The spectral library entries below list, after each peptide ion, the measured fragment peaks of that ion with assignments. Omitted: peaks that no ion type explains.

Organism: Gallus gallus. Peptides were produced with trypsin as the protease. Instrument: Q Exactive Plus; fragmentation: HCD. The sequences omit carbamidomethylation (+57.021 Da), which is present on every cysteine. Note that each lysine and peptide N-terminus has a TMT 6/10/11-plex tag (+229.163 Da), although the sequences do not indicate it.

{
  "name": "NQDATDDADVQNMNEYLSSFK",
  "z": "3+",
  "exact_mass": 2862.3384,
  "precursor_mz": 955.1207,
  "peaks": [[101.07,110,"imm. Q"],[136.08,109,"imm. Y"],[228.13,92,"internal VQ"],[230.17,311,"cleaved tag"],[231.06,79,"internal DD"],[243.11,127,"internal QN"],[244.09,131,"internal QD"],[246.09,126,"internal NM"],[302.10,95,"internal DDA"],[332.11,69,"internal TDD"],[344.21,85,"b1"],[375.13,88,"internal MNE"],[376.27,492,"y1"],[417.12,74,"internal DDAD"],[523.34,398,"y2"],[587.30,349,"b3"],[610.37,391,"y3"],[658.33,358,"b4"],[697.40,980,"y4"],[759.39,239,"b5"],[810.49,642,"y5"],[874.40,224,"b6"],[973.55,422,"y6"],[989.44,355,"b7"],[1060.47,219,"b8"],[1102.58,150,"y7"],[1175.50,999,"b9"],[1216.64,219,"y8"],[1274.56,361,"b10"],[1402.61,199,"b11"],[1461.70,76,"y10"]]
}
Probability correct: 0.99

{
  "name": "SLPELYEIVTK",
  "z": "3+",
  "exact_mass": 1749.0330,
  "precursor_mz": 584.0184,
  "peaks": [[102.05,73,"imm. E"],[136.08,999,"imm. Y"],[201.12,36,"internal VT"],[215.14,59,"internal EL-CO"],[230.17,233,"cleaved tag"],[243.13,31,"internal EL"],[249.16,50,"internal LY-CO"],[265.12,63,"internal YE-CO"],[277.15,32,"internal LY"],[293.11,204,"internal YE"],[317.20,73,"b1"],[340.19,29,"internal LPE"],[376.27,470,"y1"],[402.29,44,"a2"],[430.29,304,"b2"],[477.32,903,"y2"],[576.39,591,"y3"],[628.39,69,"a4"],[656.38,732,"b4"],[689.47,164,"y4"],[741.47,130,"a5"],[769.46,901,"b5"],[800.50,67,"y5-H2O"],[818.52,83,"y5"],[904.53,37,"a6"],[932.53,203,"b6"],[1061.57,375,"b7"]]
}
Probability correct: 0.99